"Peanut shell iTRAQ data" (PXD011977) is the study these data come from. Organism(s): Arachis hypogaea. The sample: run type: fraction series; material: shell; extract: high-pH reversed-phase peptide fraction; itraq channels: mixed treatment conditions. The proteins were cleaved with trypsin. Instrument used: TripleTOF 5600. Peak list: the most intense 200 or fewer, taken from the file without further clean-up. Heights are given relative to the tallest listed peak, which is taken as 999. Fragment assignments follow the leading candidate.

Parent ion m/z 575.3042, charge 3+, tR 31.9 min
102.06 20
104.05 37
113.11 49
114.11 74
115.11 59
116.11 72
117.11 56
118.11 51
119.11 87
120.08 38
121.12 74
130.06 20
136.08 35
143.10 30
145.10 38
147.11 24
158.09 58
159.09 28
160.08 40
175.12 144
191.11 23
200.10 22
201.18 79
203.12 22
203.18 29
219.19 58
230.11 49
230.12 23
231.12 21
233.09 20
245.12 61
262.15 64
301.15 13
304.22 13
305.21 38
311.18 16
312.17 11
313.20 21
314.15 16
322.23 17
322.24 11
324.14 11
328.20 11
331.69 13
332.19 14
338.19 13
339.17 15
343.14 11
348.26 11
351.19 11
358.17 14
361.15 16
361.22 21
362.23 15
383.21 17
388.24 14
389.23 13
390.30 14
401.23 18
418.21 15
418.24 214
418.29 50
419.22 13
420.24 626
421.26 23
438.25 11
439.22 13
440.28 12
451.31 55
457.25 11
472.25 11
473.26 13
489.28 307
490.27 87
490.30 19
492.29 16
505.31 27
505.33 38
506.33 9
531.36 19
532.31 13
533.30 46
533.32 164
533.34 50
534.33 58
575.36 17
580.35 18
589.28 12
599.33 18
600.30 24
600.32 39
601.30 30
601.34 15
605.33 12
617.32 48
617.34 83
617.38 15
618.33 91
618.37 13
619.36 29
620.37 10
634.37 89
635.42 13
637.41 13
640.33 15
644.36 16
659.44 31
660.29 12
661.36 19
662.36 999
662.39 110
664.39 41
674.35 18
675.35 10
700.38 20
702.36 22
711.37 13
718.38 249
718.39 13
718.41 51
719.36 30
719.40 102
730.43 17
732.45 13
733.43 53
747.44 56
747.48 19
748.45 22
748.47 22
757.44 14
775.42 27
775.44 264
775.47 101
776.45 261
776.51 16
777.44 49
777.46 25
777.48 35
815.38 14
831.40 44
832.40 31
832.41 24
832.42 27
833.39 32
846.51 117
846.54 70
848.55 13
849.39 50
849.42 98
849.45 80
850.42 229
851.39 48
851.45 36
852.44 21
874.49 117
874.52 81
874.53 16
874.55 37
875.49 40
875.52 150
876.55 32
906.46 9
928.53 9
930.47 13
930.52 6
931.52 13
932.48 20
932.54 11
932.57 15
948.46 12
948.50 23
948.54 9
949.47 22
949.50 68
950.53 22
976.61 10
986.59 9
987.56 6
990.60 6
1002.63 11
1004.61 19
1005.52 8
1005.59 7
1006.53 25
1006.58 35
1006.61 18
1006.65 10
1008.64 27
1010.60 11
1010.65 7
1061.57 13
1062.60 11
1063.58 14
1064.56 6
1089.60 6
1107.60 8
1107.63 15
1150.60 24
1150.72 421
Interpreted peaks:
- 662.36: b3
- 420.24: b1
- 489.28: y5
- 775.44: b4
- 776.45: b4 isotope
- 718.38: y7
- 850.42: y8 isotope
- 418.24: y4
- 533.32: b2
- 175.12: y1
- 849.42: y8
- 634.37: a3
- 119.11: reporter ion
- 617.34: y6
- 874.52: b5
- 114.11: reporter ion
- 121.12: reporter ion
- 116.11: reporter ion
- 949.50: y9 isotope
- 262.15: y2
- 245.12: y2-NH3
- 115.11: reporter ion
- 158.09: y1-NH3
- 117.11: reporter ion
- 118.11: reporter ion
- 113.11: reporter ion
- 831.40: y8-H2O
- 505.33: a2
- 104.05: imm(M)
- 832.40: y8-H2O isotope
- 601.30: y6-NH3 isotope
- 600.30: y6-NH3
- 832.41: y8-H2O isotope
- 948.50: y9
- 203.12: internal VM-CO
- 200.10: internal QA
- 231.12: internal VM
- 361.22: y3
- 102.06: imm(E)
- 700.38: y7-H2O
- 599.33: y6-H2O
- 644.36: b3-H2O
- 757.44: b4-H2O
- 1061.57: y10
- 301.15: internal TQA
- 930.47: y9-H2O
- 351.19: y7-NH3(2+)
- 472.25: y5-NH3
- 506.33: a2 isotope
- 987.56: b6-H2O
Assignment: [iTRAQ8plex]-DIELVMTQAGVSR picked at isotope +1
P(correct): 90%
PTMs: an iTRAQ 8-plex tag on the N-terminus | Chemical formula: C66[13C]7H127N20[15N]O24S | Calculated monoisotopic mass: 1721.9289 Da | Explained intensity: 53% | Bond coverage: 12 of 12 | Order taken from the database: none